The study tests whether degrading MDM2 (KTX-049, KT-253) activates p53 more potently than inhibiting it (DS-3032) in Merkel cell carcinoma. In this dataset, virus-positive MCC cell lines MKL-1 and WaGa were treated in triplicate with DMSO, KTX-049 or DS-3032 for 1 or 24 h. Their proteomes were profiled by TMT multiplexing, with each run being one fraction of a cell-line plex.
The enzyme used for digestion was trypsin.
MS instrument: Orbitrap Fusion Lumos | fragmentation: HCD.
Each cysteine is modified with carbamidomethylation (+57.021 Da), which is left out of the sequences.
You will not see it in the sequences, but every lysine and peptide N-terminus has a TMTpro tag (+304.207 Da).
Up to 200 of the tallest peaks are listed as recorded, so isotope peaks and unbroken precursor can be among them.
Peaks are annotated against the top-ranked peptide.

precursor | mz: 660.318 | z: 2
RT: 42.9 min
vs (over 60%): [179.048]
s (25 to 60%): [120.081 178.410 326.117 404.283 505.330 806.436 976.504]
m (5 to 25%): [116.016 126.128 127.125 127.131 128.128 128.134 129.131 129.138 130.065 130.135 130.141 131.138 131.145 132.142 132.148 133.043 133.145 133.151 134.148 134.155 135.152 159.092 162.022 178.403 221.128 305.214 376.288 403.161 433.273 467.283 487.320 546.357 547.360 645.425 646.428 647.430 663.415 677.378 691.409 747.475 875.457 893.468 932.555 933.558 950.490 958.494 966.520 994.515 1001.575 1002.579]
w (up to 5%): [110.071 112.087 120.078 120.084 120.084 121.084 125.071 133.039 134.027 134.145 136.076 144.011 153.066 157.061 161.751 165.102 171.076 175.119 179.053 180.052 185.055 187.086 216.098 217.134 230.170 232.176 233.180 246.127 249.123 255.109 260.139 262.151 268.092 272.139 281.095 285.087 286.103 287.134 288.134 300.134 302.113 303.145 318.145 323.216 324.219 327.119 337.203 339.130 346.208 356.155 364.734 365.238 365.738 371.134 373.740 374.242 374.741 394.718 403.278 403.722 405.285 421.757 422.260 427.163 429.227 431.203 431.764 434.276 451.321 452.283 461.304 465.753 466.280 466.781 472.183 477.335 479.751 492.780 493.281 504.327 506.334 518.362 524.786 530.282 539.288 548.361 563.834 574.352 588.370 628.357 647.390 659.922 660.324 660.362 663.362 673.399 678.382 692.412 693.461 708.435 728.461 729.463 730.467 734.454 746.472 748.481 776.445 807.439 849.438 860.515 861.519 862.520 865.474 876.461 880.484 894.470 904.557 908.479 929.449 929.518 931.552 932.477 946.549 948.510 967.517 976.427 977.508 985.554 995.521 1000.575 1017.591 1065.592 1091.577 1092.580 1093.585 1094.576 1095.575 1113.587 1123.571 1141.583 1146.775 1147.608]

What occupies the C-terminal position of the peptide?
Cysteine, C.

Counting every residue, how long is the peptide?
The peptide has 8 residues.

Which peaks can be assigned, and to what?
Imm-F (120.08), Imm-F M+1 (121.08), tag reporter (126.13), tag reporter (127.13), tag reporter (127.13), tag reporter (128.13), tag reporter (128.13), tag reporter (129.13), tag reporter (129.14), tag reporter (130.14), tag reporter (130.14), tag reporter (131.14), tag reporter (131.15), tag reporter (132.14), tag reporter (132.15), Imm-C(cam) (133.04), tag reporter (133.15), tag reporter (133.15), tag reporter (134.15), tag reporter (134.15), tag reporter (134.16), tag reporter (135.15), Imm-W (159.09), y1 (179.05), y1 M+1 (180.05), internal TF-CO (221.13), internal TF (249.12), internal TW-CO (260.14), internal TW (288.13), internal WD (302.11), intact tag (305.21), y2 (326.12), y2 M+1 (327.12), a1 (376.29), internal TWD (403.16), b1 (404.28), b1 M+1 (405.29), y3 (427.16), a2 (477.34), b2-H2O (487.32), b2 (505.33), b2 M+1 (506.33), a3 (663.42), b3-H2O (673.40), b3 (691.41), b3 M+1 (692.41), b4 (806.44), b4 M+1 (807.44), a5 (865.47), b5-H2O (875.46), b5-H2O M+1 (876.46), b5 (893.47), b5 M+1 (894.47), a6 (966.52), a6 M+1 (967.52), b6-H2O (976.50), b6-H2O M+1 (977.51), b6 (994.52), b6 M+1 (995.52), a7 (1113.59), b7-H2O (1123.57), b7 (1141.58)

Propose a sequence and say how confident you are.
1) VTWDSTFC (confidence 99%)